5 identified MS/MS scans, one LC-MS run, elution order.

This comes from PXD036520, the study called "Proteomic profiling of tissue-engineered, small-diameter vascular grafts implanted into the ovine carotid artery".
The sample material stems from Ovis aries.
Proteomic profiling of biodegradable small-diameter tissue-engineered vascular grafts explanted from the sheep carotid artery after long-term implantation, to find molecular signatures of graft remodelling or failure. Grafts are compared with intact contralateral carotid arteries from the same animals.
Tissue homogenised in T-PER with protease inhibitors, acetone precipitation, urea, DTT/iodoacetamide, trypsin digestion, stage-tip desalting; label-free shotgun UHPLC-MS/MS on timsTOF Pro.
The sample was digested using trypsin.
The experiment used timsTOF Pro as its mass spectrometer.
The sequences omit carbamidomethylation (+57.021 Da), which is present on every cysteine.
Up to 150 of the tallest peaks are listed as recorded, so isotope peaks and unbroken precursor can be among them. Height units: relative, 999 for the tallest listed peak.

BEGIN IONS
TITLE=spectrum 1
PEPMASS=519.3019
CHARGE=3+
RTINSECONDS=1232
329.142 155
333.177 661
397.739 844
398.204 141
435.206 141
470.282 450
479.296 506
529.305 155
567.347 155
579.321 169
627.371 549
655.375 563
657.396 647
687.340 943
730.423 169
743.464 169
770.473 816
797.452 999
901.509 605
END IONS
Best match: VKGGVDVMLPKVEGK - probable, 90%
Theoretical neutral mass: 1554.8803 Da
Backbone bonds with an ion: 4 of 14
Fragment annotation: 333.177 -> y3 +EGK, 657.396 -> y6 +PKV, 770.473 -> y7 +L, 901.509 -> y8 +M, 655.375 -> b7, 329.142 -> int(GGVD)

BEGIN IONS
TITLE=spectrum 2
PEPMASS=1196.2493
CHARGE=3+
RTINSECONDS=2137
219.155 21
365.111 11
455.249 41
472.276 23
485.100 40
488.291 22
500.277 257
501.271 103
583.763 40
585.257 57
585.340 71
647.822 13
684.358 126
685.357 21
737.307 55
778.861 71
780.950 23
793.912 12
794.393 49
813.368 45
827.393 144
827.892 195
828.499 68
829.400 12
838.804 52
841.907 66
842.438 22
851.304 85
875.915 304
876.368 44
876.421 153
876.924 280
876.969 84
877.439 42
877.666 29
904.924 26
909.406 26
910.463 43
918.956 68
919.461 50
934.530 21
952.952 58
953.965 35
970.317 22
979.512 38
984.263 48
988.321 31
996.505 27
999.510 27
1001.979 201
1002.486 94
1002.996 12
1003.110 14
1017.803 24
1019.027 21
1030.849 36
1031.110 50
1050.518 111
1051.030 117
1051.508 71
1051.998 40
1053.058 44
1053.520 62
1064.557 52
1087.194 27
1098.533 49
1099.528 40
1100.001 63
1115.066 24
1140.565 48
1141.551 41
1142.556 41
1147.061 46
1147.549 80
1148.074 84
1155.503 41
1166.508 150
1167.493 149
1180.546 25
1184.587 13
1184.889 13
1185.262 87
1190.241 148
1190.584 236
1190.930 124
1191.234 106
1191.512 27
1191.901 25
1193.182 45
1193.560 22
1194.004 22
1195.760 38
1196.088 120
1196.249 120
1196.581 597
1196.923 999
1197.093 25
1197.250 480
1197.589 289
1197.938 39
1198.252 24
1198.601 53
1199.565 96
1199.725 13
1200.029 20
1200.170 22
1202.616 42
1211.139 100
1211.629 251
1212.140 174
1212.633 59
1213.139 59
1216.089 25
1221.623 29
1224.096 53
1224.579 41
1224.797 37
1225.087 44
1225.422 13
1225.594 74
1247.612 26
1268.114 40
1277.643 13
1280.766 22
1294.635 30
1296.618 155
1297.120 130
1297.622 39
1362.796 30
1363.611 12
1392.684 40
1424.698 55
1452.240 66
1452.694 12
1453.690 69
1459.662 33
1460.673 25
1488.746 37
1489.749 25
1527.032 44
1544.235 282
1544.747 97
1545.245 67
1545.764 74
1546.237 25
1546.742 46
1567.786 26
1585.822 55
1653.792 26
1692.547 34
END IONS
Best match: ELSGLPSGPSAGSGPPPPPPGPPPPPVPTSSGSDDSASR - probable, 90%
Theoretical neutral mass: 3585.7223 Da
Backbone bonds with an ion: 15 of 38
Fragment annotation: 737.307 -> y7, 1166.508 -> y12, 583.763 -> y12^2, 1459.662 -> y15 +PPV, 778.861 -> y16^2 +P, 1653.792 -> y17 +P, 827.393 -> y17^2, 875.915 -> y18^2 +P, 952.952 -> y20^2 +PG, 1098.533 -> y23^2 +PPP, 1147.061 -> y24^2 +P, 1224.096 -> y26^2 +GP, 1544.235 -> y34^2, 500.277 -> b5, 684.358 -> b7 +PS, 996.505 -> b11, 1053.520 -> b12 +G, 1140.565 -> b13 +S, 1294.635 -> b15 +GP, 1488.746 -> b17 +PP, 1567.786 -> b18-H2O, 472.276 -> a5, 1190.241 -> precursor-H2O^3, 1196.249 -> precursor^3, 488.291 -> int(PPPPV), 585.340 -> int(PPPPPV), 685.357 -> b7 13C, 827.892 -> y17^2 13C, 876.421 -> y18^2 13C, 876.924 -> y18^2 13C2, 1190.584 -> precursor-H2O^3 13C, 1460.673 -> y15 13C, 1489.749 -> b17 13C, 1544.747 -> y34^2 13C, 1545.245 -> y34^2 13C2

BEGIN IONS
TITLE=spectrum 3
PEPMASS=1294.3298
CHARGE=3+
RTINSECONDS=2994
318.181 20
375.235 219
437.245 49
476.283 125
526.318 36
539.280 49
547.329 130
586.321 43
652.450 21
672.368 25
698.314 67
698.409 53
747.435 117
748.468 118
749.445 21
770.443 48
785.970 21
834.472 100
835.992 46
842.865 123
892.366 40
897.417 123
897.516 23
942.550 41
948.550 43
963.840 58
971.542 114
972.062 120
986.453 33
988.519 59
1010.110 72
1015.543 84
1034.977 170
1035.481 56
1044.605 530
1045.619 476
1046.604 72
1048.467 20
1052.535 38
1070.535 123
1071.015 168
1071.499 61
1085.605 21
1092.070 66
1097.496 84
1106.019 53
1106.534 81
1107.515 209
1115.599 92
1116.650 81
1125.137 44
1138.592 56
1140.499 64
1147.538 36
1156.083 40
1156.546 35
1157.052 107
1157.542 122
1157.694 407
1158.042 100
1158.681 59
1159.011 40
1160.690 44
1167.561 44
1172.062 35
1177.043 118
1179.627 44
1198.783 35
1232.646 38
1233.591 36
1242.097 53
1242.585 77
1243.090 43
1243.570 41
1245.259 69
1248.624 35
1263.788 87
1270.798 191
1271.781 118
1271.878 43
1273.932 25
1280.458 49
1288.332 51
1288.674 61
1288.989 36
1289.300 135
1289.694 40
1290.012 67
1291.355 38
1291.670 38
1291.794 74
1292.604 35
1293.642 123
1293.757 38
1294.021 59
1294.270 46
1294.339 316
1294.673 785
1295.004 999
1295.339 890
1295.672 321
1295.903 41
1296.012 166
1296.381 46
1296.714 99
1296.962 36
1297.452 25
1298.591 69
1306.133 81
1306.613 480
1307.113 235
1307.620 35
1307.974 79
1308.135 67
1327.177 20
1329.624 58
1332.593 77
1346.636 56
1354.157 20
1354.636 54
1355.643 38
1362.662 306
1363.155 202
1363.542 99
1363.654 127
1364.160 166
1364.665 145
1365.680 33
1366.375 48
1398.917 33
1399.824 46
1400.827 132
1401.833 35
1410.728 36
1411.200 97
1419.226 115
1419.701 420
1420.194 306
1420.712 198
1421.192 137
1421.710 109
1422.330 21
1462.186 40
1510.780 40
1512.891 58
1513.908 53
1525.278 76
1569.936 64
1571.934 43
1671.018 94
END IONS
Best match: VSQVVHSAMLDIDEEGTEGAAATGLEIIPISSLATTVR - probable, 90%
Theoretical neutral mass: 3879.9776 Da
Backbone bonds with an ion: 16 of 37
Protein: Uncharacterized protein (LOC101111083, A0AC11BDC5)
Fragment annotation: 375.235 -> y3 +TVR, 476.283 -> y4 +T, 547.329 -> y5 +A, 747.435 -> y7 +SL, 834.472 -> y8 +S, 1044.605 -> y10 +PI, 1157.694 -> y11 +I, 1270.798 -> y12 +I, 1399.824 -> y13 +E, 1512.891 -> y14 +L, 1569.936 -> y15 +G, 835.992 -> y16^2 +T, 942.550 -> y19^2 +AAA, 1052.535 -> b10, 1167.561 -> b11 +D, 1034.977 -> b20^2, 1106.019 -> b22^2 +AA, 1156.546 -> b23^2 +T, 1306.133 -> b26^2 +GLE, 1362.662 -> b27^2 +I, 1419.226 -> b28^2 +I, 897.417 -> b17-H2O^2, 1097.496 -> b22-NH3^2, 1147.538 -> b23-H2O^2, 1354.157 -> b27-NH3^2, 1288.332 -> precursor-H2O^3, 1294.339 -> precursor^3, 1035.481 -> b20^2 13C, 1288.674 -> precursor-H2O^3 13C, 1294.673 -> precursor^3 13C, 1295.004 -> precursor^3 13C2, 1295.339 -> precursor^3 13C3, 1363.155 -> b27^2 13C, 1363.654 -> b27^2 13C2, 1364.160 -> b27^2 13C3

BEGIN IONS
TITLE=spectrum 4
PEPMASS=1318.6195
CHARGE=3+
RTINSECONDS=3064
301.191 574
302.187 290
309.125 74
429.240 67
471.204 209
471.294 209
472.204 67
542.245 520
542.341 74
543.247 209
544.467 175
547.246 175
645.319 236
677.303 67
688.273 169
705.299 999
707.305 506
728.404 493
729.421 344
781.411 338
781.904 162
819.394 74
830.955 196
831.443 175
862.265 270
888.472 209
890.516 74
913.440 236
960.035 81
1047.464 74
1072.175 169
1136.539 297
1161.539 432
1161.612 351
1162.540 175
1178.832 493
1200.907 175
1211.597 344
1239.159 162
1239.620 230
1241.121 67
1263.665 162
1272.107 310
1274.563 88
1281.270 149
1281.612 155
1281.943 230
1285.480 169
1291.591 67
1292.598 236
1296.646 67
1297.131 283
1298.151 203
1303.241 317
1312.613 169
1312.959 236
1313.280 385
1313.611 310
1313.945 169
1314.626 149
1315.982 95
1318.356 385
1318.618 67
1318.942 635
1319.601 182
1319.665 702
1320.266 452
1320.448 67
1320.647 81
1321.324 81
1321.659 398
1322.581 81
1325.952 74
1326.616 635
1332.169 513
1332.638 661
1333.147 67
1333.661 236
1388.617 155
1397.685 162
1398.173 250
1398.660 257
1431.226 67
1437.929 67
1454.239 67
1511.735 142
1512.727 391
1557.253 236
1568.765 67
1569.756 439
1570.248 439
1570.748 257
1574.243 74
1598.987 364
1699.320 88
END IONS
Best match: [Acetyl]-AGWNAYIDNLMADGTCQDAAIVGYKDSPSVWAAVPGK - probable, 90%
Theoretical neutral mass: 3952.8400 Da
Backbone bonds with an ion: 14 of 36
Fragment annotation: 301.191 -> y3 +PGK, 471.294 -> y5 +AV, 542.341 -> y6 +A, 728.404 -> y7 +W, 781.411 -> y15^2, 830.955 -> y16^2 +V, 1296.646 -> y25^2, 1332.169 -> y26^2 +A, 1397.685 -> y27^2 +M, 1454.239 -> y28^2 +L, 1568.765 -> y30^2 +DN, 471.204 -> b4, 542.245 -> b5 +A, 705.299 -> b6 +Y, 1047.464 -> b9 +IDN, 1291.591 -> b11 +LM, 688.273 -> b6-NH3, 1274.563 -> b11-NH3, 1312.613 -> precursor-H2O^3, 472.204 -> b4 13C, 543.247 -> b5 13C, 1312.959 -> precursor-H2O^3 13C

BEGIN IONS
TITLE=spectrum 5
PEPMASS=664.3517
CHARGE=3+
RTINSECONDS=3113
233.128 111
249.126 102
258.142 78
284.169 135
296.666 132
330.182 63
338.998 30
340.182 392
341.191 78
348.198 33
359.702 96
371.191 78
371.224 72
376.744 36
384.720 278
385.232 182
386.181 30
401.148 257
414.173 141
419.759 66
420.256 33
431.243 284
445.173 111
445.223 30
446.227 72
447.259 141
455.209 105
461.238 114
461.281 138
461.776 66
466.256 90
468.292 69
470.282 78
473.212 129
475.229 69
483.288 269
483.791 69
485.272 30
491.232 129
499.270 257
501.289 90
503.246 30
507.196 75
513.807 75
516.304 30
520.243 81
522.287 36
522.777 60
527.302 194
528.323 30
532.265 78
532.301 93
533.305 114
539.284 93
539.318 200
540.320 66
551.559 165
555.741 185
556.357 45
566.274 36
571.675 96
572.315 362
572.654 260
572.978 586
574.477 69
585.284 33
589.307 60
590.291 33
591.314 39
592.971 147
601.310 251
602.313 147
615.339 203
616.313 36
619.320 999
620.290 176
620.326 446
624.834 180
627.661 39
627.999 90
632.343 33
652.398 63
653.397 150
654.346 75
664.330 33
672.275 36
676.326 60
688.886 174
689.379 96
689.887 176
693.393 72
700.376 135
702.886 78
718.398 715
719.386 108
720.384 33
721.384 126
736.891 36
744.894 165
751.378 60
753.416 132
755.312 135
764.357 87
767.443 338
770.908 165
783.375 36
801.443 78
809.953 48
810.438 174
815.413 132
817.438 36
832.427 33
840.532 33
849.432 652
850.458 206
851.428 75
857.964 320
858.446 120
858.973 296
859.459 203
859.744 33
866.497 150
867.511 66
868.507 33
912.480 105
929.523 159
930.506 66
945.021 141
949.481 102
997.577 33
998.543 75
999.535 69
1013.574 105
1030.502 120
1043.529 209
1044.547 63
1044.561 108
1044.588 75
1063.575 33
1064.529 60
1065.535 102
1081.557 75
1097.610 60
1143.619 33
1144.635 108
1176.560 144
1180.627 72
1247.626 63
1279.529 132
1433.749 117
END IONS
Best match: [Acetyl]-AYPLEKALDVMVSTFHK - secure, 99%
Theoretical neutral mass: 1990.0234 Da
Backbone bonds with an ion: 9 of 16
Protein: Protein S100 (JEQ12_000901, A0A6P3DZN7)
Fragment annotation: 284.169 -> y2 +HK, 431.243 -> y3 +F, 619.320 -> y5 +ST, 718.398 -> y6 +V, 359.702 -> y6^2, 849.432 -> y7 +M, 532.265 -> y9^2 +DV, 1247.626 -> y11 +AL, 857.964 -> y15^2, 572.315 -> y15^3, 1043.529 -> b9, 601.310 -> y5-H2O, 700.376 -> y6-H2O, 930.506 -> y16-H2O^2, 721.384 -> b13-H2O^2, 249.126 -> a2, 330.182 -> int(VMV), 386.181 -> int(TFH), 473.212 -> int(STFH), 539.318 -> int(PLEKA), 540.320 -> int(PLEKA) 13C, 572.654 -> y15^3 13C, 602.313 -> y5-H2O 13C, 620.326 -> y5 13C